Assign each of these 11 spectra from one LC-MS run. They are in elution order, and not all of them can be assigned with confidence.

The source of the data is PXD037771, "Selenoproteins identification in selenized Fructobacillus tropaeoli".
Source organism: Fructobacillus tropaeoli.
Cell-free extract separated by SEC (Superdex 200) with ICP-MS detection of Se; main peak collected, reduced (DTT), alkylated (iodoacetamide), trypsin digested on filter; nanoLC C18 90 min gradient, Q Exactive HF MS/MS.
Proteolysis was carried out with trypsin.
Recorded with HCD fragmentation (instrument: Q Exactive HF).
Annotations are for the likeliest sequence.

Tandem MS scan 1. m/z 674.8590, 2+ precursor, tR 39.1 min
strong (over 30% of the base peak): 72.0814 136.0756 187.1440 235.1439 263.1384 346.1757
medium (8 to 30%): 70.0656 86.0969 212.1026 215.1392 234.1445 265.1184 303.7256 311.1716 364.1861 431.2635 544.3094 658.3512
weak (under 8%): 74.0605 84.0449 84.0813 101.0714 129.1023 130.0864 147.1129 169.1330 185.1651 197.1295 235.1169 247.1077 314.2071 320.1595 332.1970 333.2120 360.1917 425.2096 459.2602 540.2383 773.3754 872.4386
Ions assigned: 70.07 = immonium P, 72.08 = immonium V, 74.06 = immonium T, 84.08 = immonium K-17, 86.10 = immonium L/I, 129.10 = y1-18, 130.09 = y1-17, 136.08 = immonium Y, 147.11 = y1, 187.14 = internal TI-28, 197.13 = internal TI-18, 212.10 = internal NP, 215.14 = internal TI, 234.14 = y2, 235.14 = a2, 247.11 = internal YT-18, 263.14 = b2, 265.12 = internal YT, 311.17 = internal PNV, 314.21 = internal TIV, 333.21 = y3, 346.18 = b3-18, 364.19 = b3, 459.26 = b4-18, 544.31 = y5, 658.35 = y6, 773.38 = y7, 872.44 = y8
Putative peptide: VYTIVDNPNVSK - 0.99

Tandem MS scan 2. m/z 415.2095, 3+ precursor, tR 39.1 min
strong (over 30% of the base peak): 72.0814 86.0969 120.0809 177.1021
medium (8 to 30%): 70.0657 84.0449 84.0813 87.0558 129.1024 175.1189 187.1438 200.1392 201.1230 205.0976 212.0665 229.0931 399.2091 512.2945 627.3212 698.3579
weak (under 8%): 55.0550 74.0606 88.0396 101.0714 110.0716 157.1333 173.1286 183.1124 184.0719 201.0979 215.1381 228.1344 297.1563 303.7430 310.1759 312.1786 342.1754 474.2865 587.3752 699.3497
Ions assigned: 86.10 = immonium L/I, 87.06 = immonium N, 88.04 = immonium D, 110.07 = immonium H, 120.08 = immonium F, 173.13 = internal LS-28, 175.12 = y1, 177.10 = a2, 183.11 = internal LS-18, 200.14 = internal NI-28, 201.10 = internal NN-28, 201.12 = internal LS, 205.10 = b2, 228.13 = internal NI, 229.09 = internal NN, 312.18 = y2, 342.18 = internal NNI, 399.21 = y3, 512.29 = y4, 627.32 = y5, 698.36 = y6
Putative peptide: GFNNIADLSHR - 0.99

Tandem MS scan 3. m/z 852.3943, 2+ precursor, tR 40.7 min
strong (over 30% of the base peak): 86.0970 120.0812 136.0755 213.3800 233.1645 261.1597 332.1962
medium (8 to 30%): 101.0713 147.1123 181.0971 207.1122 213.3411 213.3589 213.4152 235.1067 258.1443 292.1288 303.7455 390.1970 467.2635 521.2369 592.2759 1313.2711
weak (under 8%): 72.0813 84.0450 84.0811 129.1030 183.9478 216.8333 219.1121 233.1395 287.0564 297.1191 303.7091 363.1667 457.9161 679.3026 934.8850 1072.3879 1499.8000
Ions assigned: 84.05 = immonium E-18, 84.08 = immonium K-17, 86.10 = immonium L/I, 101.07 = immonium Q, 120.08 = immonium F, 129.10 = y1-18, 136.08 = immonium Y, 147.11 = y1, 207.11 = internal AY-28, 219.11 = internal FA, 233.16 = a2, 235.11 = internal AY, 258.14 = y2-18, 261.16 = b2, 292.13 = internal YQ, 332.20 = b3, 363.17 = internal AYQ, 390.20 = y3, 521.24 = y4, 592.28 = y5, 679.30 = y6
Putative peptide: LFAYQGQDTSAMNEK at M+1 - 0.99

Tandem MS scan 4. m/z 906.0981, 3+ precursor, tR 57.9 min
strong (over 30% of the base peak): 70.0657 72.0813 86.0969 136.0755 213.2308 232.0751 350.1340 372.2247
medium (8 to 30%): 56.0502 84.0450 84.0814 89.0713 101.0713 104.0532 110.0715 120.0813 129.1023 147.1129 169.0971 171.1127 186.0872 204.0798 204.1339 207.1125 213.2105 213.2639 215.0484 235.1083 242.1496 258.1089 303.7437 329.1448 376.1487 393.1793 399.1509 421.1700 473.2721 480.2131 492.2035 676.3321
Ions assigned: 70.07 = immonium P, 72.08 = immonium V, 84.05 = immonium E-18, 84.08 = immonium K-17, 86.10 = immonium L/I, 101.07 = immonium Q, 104.05 = immonium M, 110.07 = immonium H, 120.08 = immonium F, 129.10 = y1-18, 147.11 = y1, 204.13 = y2, 372.22 = y4, 473.27 = y5
Putative peptide: LANQHGMEMTIDN[Deamidated]AQFVGVWTPAGK - 0.20; or LAN[Deamidated]QHGMEMTIDNAQFVGVWTPAGK - 0.15

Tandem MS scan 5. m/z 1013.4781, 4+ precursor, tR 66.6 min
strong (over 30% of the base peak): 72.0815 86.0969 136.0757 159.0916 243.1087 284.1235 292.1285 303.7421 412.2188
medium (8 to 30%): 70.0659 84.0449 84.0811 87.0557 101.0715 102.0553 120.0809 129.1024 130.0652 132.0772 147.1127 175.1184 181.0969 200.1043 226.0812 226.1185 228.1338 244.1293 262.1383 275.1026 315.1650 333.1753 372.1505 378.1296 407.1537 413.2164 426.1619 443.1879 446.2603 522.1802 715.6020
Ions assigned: 70.07 = immonium P, 72.08 = immonium V, 84.04 = immonium E-18, 84.08 = immonium K-17, 86.10 = immonium L/I, 87.06 = immonium N, 101.07 = immonium Q, 102.06 = immonium E, 120.08 = immonium F, 129.10 = y1-18, 136.08 = immonium Y, 147.11 = y1, 159.09 = immonium W, 228.13 = internal LN, 243.11 = internal NQ, 244.13 = y2-18, 262.14 = y2, 275.10 = b2-17, 284.12 = internal PAD, 292.13 = b2, 315.17 = y3-18, 333.18 = y3, 372.15 = internal NQE, 378.13 = internal DDF, 407.15 = b3, 412.22 = internal PADK, 426.16 = internal DFY, 443.19 = internal NQAE, 446.26 = y4, 522.18 = b4
Putative peptide: YQDDFYQAVNQEWLNQAEIPADKPVTGGFYDLADK at M+2 - 0.50

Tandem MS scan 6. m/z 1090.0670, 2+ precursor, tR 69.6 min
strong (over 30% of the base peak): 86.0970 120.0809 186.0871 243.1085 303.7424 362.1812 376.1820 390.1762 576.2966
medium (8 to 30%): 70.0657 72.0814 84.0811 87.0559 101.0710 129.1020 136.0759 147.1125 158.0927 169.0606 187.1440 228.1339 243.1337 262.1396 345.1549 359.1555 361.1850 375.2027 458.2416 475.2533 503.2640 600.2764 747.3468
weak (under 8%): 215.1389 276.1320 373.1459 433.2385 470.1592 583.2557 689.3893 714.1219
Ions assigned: 72.08 = immonium V, 84.08 = immonium K-17, 86.10 = immonium L/I, 87.06 = a1, 120.08 = immonium F, 129.10 = y1-18, 147.11 = y1, 158.09 = a2, 169.06 = b2-17, 186.09 = b2, 187.14 = internal IT-28, 215.14 = internal IT, 228.13 = internal IN, 243.11 = b3, 262.14 = y2, 276.13 = internal AGF, 359.16 = y3-17, 361.19 = internal NFV, 362.18 = a4, 373.15 = b4-17, 375.20 = internal FIN, 376.18 = y3, 390.18 = b4, 475.25 = y4, 503.26 = b5, 576.30 = y5, 600.28 = b6-17, 747.35 = b7-17
Putative peptide: NAGFINFVIDGNNLITVNDK at M+1 - 0.98

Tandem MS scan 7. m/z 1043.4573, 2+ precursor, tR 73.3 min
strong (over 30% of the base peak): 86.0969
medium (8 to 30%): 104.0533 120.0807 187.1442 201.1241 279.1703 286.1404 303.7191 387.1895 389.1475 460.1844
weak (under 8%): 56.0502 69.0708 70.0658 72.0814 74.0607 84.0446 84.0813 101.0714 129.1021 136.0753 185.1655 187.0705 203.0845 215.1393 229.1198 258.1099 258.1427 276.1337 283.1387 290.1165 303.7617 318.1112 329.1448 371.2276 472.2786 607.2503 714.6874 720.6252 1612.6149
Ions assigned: 74.06 = immonium T, 84.04 = immonium E-18, 86.10 = immonium L/I, 101.07 = immonium Q, 104.05 = immonium M, 120.08 = immonium F, 187.07 = b2, 187.14 = internal TL-28, 201.12 = internal DI-28, 203.08 = internal MA, 215.14 = internal TL, 229.12 = internal DI, 258.11 = internal EGA, 276.13 = internal FQ, 279.17 = y2, 286.14 = internal LGD, 290.12 = a3, 318.11 = b3, 329.14 = internal EGAA, 389.15 = b4, 460.18 = b5, 607.25 = b6
Putative peptide: ADMAAFQQDDEGAATLGDIF - 0.85

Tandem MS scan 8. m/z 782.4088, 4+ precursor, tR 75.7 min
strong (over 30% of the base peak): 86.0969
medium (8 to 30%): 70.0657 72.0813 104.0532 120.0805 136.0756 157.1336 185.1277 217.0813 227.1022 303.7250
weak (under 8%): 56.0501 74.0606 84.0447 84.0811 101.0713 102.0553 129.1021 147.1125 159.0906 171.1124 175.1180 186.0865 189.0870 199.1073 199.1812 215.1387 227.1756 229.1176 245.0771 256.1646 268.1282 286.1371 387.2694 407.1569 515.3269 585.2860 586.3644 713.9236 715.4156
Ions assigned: 70.07 = immonium P, 72.08 = immonium V, 74.06 = immonium T, 84.04 = immonium E-18, 86.10 = immonium L/I, 101.07 = immonium Q, 102.06 = immonium E, 104.05 = immonium M, 136.08 = immonium Y, 157.13 = a2, 171.11 = internal PT-28, 175.12 = y1, 185.13 = b2, 189.09 = internal TS, 199.11 = internal PT, 199.18 = internal LL-28, 217.08 = internal DE-28, 227.10 = internal EP, 227.18 = internal LL, 229.12 = internal LD, 245.08 = internal DE, 256.16 = b3, 268.13 = internal PTS-18, 286.14 = internal PTS, 387.27 = y3, 515.33 = y4, 585.29 = internal PTSALD, 586.36 = y5
Putative peptide: ALAMEPQYLLLDEPTSALDPELEAQVLR at M+1 - 0.90

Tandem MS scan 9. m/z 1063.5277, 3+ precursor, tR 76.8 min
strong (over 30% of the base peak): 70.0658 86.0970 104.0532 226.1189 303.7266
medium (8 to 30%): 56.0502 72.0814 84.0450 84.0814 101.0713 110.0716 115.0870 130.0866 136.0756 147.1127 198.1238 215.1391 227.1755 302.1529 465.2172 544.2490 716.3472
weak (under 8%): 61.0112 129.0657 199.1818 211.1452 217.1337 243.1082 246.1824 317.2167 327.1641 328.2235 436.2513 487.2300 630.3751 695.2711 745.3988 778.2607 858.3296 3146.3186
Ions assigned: 70.07 = immonium P, 72.08 = immonium V, 84.05 = immonium E-18, 84.08 = immonium K-17, 86.10 = immonium L/I, 101.07 = immonium Q, 104.05 = immonium M, 110.07 = immonium H, 129.07 = internal GA, 130.09 = y1-17, 136.08 = immonium Y, 147.11 = y1, 198.12 = internal PQ-28, 215.14 = internal LT, 226.12 = internal PQ, 227.18 = internal LL, 243.11 = internal GGGA, 246.18 = y2, 302.15 = internal GML, 317.22 = y3, 327.16 = internal TPQ, 328.22 = internal LLT, 436.25 = internal PQPI, 465.22 = b4, 487.23 = internal PFGGGA, 630.38 = y6, 695.27 = b6, 745.40 = y7, 858.33 = b7
Putative peptide: HNNVDDYPFGGGAGMLLTPQPIFDALEAVK at M+2 - 0.90

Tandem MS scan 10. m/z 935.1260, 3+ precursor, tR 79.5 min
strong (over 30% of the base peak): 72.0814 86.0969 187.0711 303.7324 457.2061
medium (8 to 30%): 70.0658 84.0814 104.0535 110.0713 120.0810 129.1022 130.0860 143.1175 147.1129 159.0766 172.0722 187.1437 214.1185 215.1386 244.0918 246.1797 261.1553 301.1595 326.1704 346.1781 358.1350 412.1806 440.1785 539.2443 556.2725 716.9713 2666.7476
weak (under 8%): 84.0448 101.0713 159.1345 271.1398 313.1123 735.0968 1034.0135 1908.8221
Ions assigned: 72.08 = immonium V, 84.04 = immonium E-18, 84.08 = immonium K-17, 86.10 = immonium L/I, 101.07 = immonium Q, 110.07 = immonium H, 120.08 = immonium F, 129.10 = y1-18, 130.09 = y1-17, 147.11 = y1, 159.08 = a2, 172.07 = internal GN, 187.07 = b2, 214.12 = internal NV, 244.09 = b3, 261.16 = y3, 271.14 = internal GNV, 358.14 = b4, 440.18 = b5-17, 457.21 = b5, 539.24 = b6-17, 556.27 = b6, 1034.01 = b20-17^2
Putative peptide: N[Deamidated]AGNVVLFFDEIHQILGAGSTGGEDGGK - 0.80

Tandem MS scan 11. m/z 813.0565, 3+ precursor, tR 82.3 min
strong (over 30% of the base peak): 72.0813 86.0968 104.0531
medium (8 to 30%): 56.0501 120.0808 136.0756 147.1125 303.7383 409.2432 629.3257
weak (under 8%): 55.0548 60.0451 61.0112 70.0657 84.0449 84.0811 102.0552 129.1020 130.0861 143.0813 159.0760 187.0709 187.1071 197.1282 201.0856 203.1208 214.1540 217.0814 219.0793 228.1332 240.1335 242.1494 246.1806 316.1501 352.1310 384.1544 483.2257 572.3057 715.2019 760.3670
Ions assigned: 60.05 = immonium S, 72.08 = immonium V, 84.04 = immonium E-18, 84.08 = immonium K-17, 86.10 = immonium L/I, 102.06 = immonium E, 104.05 = immonium M, 129.10 = y1-18, 130.09 = y1-17, 136.08 = immonium Y, 147.11 = y1, 159.08 = internal AS, 187.07 = internal GE, 187.11 = internal VS, 214.15 = a2, 217.08 = internal SE, 242.15 = b2, 246.18 = y2, 316.15 = internal VSE, 352.13 = internal MGY, 384.15 = internal GYY, 409.24 = y3, 483.23 = internal GYYV, 572.31 = y4, 629.33 = y5, 760.37 = y6
Putative peptide: QLGEMGELVASM[Oxidation]VSEVMGYYVK at M+1 - 0.45; or QLGEM[Oxidation]GELVASMVSEVMGYYVK at M+1 - 0.40